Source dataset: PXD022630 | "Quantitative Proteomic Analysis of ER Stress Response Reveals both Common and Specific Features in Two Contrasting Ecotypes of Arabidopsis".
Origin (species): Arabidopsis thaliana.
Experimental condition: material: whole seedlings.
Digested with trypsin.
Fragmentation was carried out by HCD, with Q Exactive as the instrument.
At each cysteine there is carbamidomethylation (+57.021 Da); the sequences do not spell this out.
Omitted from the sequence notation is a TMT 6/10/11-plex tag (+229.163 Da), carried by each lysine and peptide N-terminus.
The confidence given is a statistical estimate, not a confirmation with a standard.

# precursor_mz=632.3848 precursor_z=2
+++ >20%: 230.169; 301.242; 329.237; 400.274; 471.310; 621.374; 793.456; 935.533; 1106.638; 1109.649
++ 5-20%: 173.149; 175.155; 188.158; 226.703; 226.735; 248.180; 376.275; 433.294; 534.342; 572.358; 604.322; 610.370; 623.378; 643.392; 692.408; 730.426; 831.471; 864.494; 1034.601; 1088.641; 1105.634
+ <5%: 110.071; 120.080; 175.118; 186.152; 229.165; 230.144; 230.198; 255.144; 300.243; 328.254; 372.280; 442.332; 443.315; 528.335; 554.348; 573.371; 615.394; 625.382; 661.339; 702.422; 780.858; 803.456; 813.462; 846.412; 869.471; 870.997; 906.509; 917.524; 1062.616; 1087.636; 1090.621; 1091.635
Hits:
1) VAATASTGK | 0.99
PTMs: only the fixed ones
Elemental formula: C49[13C]8H100N12[15N]2O17
Explained intensity: 65%
Measured neutral mass: 1262.755 Da
Order not fixed by the main ion series: none
Annotation: y1 at 376.275 | y2 at 433.294 | y3 at 534.342 | y4 at 621.374 | y5 at 692.408 | y6 at 793.456 | y7 at 864.494 | y8 at 935.533 | b1 at 329.237 | b2 at 400.274 | b3 at 471.310 | b4 at 572.358 | b5 at 643.392 | b6 at 730.426 | b7 at 831.471 | y8-H2O at 917.524 | b4-H2O at 554.348 | b5-H2O at 625.382 | b7-H2O at 813.462 | a1 at 301.242 | a2 at 372.280 | a3 at 443.315 | a5 at 615.394 | a6 at 702.422 | p-H2O++ at 623.378 | intact tag at 230.169 | b4 isotope at 573.371